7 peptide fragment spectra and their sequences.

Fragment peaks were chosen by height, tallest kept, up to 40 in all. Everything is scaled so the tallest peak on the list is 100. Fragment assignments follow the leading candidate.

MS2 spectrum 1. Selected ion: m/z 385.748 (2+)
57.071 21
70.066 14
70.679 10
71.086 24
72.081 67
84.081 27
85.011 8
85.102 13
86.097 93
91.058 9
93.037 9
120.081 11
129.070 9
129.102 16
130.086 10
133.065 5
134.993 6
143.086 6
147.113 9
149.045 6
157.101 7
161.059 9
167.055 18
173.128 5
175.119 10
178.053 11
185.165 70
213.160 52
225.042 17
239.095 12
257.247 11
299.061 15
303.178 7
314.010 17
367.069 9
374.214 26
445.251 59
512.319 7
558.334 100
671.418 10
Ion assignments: imm(V) = 72.081, imm(L/I) = 86.097, y1 = 175.119, a2 = 185.165, b2 = 213.160, y3 = 303.178, y4 = 374.214, y5 = 445.251, y6 = 558.334, y7 = 671.418
Possible sequences: {"VLLAAGAR": 0.99}
Backbone bonds with an ion: 6 of 7
Species: Flavobacterium johnsoniae
Order taken from the database: G6-A7

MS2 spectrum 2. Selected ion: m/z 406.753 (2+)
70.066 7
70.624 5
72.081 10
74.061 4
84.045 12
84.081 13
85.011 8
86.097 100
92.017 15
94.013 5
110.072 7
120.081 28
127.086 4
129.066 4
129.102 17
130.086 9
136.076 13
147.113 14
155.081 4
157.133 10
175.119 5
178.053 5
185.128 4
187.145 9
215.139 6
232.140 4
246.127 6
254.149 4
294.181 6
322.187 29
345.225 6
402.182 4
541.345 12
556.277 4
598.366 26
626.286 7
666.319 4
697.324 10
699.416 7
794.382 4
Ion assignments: imm(P) = 70.066, imm(V) = 72.081, imm(T) = 74.061, imm(L/I) = 86.097, internal-GP-CO = 127.086, internal-GP = 155.081, y1 = 175.119, a2 = 187.145, b2 = 215.139, y2 = 232.140, b3-H2O = 254.149, y3 = 345.225, y5 = 541.345, y6 = 598.366, y7 = 699.416
Possible sequences: {"LTGPVIGR": 0.99}
Backbone bonds with an ion: 6 of 7
Order taken from the database: P4-V5

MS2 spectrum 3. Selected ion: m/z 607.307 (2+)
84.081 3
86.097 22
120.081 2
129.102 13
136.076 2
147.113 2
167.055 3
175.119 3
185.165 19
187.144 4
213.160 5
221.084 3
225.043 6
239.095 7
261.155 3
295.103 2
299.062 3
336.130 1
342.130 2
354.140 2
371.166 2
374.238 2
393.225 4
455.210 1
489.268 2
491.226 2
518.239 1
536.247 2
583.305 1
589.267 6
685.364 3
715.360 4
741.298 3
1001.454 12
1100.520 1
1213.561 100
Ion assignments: imm(K-NH3) = 84.081, imm(L/I) = 86.097, a2 = 185.165, b2 = 213.160, y2 = 261.155, internal-PED = 342.130, y3 = 374.238, internal-PEDI = 455.210, y4 = 489.268, internal-PEDIK = 583.305, y6 = 715.360, y9 = 1001.454, y10 = 1100.520
Possible sequences: {"IVGDNPEDIKN": 0.95}
Backbone bonds with an ion: 6 of 10
Species: Flavobacterium johnsoniae
Order taken from the database: G3-N5, P6-E7, K10-N11

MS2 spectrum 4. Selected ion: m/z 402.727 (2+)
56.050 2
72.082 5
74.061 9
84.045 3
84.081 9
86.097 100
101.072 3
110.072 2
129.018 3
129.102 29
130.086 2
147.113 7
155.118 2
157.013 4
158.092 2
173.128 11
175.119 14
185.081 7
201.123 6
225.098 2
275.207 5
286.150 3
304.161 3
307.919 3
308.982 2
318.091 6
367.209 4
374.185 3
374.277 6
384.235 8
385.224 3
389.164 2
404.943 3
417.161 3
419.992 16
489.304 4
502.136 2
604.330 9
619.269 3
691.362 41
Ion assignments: imm(V) = 72.082, imm(K-NH3) = 84.081, imm(L/I) = 86.097, y1-H2O = 129.102, y1-NH3 = 130.086, y1 = 147.113, a2 = 173.128, b2 = 201.123, y2 = 275.207, internal-SDD = 318.091, y3 = 374.277, internal-SDDV = 417.161, y4 = 489.304, y5 = 604.330, y6 = 691.362
Possible sequences: {"LSDDVKK": 0.99}
Backbone bonds with an ion: 6 of 6
Order taken from the database: none

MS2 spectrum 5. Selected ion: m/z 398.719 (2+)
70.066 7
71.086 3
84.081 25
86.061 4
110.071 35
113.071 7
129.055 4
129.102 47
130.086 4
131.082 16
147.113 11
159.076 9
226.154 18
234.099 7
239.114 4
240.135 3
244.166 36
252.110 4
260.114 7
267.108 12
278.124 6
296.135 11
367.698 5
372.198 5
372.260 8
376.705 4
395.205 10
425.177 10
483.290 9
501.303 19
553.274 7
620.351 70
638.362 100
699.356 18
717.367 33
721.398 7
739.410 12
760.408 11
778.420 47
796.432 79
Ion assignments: imm(P) = 70.066, imm(K-NH3) = 84.081, imm(H) = 110.071, y1-H2O = 129.102, y1-NH3 = 130.086, a2 = 131.082, y1 = 147.113, b2 = 159.076, y2-H2O = 226.154, internal-TH = 239.114, y2 = 244.166, internal-HE = 267.108, b3-H2O = 278.124, b3 = 296.135, y3 = 372.260, internal-HEK = 395.205, b4 = 425.177, y4-H2O = 483.290, y4 = 501.303, b5 = 553.274, y5-H2O = 620.351, y5 = 638.362, y6-H2O = 721.398, y6 = 739.410, precursor = 796.432
Possible sequences: {"GTHEKPK": 0.99}
Backbone bonds with an ion: 6 of 6
Order taken from the database: none

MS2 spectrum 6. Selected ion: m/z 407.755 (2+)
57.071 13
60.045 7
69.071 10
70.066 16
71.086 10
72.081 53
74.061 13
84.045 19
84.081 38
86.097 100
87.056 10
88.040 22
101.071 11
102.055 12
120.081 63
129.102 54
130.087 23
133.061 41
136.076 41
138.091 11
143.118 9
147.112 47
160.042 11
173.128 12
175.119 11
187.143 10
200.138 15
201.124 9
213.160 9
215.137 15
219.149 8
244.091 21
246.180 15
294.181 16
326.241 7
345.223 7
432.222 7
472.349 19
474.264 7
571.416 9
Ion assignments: imm(V) = 72.081, imm(Q-NH3) = 84.045, imm(K-NH3) = 84.081, imm(L/I) = 86.097, a1 = 88.040, imm(Q) = 101.071, y1-H2O = 129.102, y1-NH3 = 130.087, y1 = 147.112, b2 = 244.091, y2 = 246.180, internal-VLL = 326.241, y4 = 472.349, y5 = 571.416
Possible sequences: {"DQVLLVK": 0.95}
Backbone bonds with an ion: 4 of 6
Order taken from the database: D1-Q2

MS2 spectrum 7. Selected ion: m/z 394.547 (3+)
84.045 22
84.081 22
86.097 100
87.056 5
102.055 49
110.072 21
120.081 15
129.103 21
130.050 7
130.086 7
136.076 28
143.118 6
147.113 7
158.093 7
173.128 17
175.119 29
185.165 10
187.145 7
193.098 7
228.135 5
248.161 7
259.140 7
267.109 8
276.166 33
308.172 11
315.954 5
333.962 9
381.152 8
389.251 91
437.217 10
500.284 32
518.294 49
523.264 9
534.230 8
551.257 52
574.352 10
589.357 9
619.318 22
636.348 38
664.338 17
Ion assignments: imm(E-H2O) = 84.045, imm(L/I) = 86.097, imm(N) = 87.056, imm(E) = 102.055, imm(H) = 110.072, a2 = 143.118, y1-NH3 = 158.093, y1 = 175.119, internal-NL = 228.135, y2-NH3 = 259.140, internal-HE = 267.109, y2 = 276.166, b3 = 308.172, internal-HEN = 381.152, y3 = 389.251, b4 = 437.217, y4-H2O = 500.284, y4 = 518.294, a5 = 523.264, b5-NH3 = 534.230, b5 = 551.257, a6 = 636.348, b6 = 664.338
Possible sequences: {"AVHENLELTR": 0.99}
Backbone bonds with an ion: 7 of 9
Species: Flavobacterium johnsoniae
Order taken from the database: A1-H3

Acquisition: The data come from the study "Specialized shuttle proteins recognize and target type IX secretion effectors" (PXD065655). The biological material was derived from Flavobacterium johnsoniae. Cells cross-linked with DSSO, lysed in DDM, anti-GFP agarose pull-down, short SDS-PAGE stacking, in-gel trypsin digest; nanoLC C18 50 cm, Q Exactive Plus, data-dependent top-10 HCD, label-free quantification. Proteins were subjected to digestion with trypsin. Data were collected on Q Exactive Plus. Note that fragments of known charge are reported as if singly charged.